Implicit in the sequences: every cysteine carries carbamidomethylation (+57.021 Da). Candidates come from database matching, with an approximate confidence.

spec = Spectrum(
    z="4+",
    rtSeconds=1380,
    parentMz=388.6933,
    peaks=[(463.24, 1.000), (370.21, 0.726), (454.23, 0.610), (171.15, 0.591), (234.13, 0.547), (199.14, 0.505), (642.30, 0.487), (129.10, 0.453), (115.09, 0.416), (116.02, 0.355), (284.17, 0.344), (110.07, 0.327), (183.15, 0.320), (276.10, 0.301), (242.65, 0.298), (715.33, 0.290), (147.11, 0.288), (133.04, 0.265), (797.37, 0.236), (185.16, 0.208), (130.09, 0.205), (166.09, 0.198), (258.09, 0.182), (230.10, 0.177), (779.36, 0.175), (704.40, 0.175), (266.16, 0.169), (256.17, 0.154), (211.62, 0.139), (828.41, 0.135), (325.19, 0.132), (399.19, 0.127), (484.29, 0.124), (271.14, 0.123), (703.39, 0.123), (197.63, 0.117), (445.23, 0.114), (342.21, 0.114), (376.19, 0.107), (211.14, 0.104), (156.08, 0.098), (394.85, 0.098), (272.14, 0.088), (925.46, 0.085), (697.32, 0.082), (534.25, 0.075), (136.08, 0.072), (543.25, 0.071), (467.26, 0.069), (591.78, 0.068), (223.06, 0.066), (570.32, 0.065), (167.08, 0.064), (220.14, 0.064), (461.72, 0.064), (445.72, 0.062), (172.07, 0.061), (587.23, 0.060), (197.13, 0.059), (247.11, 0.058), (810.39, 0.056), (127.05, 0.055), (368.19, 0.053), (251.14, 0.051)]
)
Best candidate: VVGNPCPICRDHK
Match probability: 0.99
Mods: only the fixed ones
Error: -0.3 ppm
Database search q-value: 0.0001
From protein: Small ribosomal subunit protein mS40 (MRPS18B, Q9Y676)
Protein positions: 100-112
Residues the ladder does not order: C9-D11
Annotation: y7²⁺ (463.24) | b4 (370.21) | y7-H2O²⁺ (454.23) | a2 (171.15) | b2 (199.14) | int(PICRD) (642.30) | y1-H2O (129.10) | y2 (284.17) | immonium H (110.07) | int(PI-CO) (183.15) | y5 (715.33) | y1 (147.11) | immonium C(cam) (133.04) | y1-NH3 (130.09) | int(PC) (258.09) | int(PC-CO) (230.10) | int(PICRDH) (779.36) | y2-H2O (266.16) | b3 (256.17) | y6 (828.41) | int(VGN) (271.14) | a4 (342.21) | int(PI) (211.14) | y9³⁺ (394.85) | int(RD) (272.14) | y7 (925.46) | y5-H2O (697.32) | y8-H2O²⁺ (534.25) | y8²⁺ (543.25) | b5 (467.26) | y9²⁺ (591.78) | int(GN) (172.07) | int(VGNP) (368.19)

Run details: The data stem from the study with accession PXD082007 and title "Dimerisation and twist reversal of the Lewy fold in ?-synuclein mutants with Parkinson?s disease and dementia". Sample origin: Homo sapiens. Sample details: material: brain; extract: sarkosyl-insoluble fraction; method: label-free LC-MS/MS, Q Exactive Plus. The protease here was trypsin. Fragmentation technique: HCD.